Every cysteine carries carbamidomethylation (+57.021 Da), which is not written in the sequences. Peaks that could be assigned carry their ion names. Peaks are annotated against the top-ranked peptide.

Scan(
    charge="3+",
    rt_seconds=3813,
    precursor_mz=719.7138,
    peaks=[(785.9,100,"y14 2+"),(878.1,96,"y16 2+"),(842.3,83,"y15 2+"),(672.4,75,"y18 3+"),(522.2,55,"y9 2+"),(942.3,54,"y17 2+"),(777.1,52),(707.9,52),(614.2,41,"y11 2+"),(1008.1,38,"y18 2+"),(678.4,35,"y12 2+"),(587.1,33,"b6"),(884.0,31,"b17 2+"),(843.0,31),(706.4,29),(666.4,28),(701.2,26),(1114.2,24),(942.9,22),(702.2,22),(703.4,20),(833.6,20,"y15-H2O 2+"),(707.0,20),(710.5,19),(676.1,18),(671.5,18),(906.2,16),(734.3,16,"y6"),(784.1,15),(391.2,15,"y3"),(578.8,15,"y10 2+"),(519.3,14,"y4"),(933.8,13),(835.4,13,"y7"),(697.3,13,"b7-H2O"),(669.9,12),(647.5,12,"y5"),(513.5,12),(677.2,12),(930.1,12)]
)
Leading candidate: AAMEALQSQALHATSQQPLR[Label:13C(6)] (confidence 99%)
Formula: C84[13C]6H151N29O30S | Calculated mass: 2156.1104 Da | Cleavages seen: 14 of 19 | Taxon: Mus musculus | Measured neutral mass: 2156.120 Da | Order not shown by the fragments: Q7-S8, H12-A13, P18-R20

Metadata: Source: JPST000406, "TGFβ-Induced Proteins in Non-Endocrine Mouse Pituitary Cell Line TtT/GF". The sample is from Mus musculus. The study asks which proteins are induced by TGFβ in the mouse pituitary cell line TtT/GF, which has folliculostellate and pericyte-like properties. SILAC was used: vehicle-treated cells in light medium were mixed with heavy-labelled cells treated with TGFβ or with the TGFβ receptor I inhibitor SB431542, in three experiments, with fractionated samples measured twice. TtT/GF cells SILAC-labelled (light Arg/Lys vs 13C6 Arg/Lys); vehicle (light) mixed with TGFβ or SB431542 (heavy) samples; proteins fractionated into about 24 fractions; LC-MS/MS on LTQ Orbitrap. Conditions of this sample: strain: TtT/GF; material: cultured cells; silac mix: vehicle (light) and SB431542 TGFβ receptor I inhibitor (heavy); fraction: fraction 16. Digest: trypsin. Acquired on LTQ Orbitrap. Fragments were measured at unit resolution, so match them within 0.5 m/z.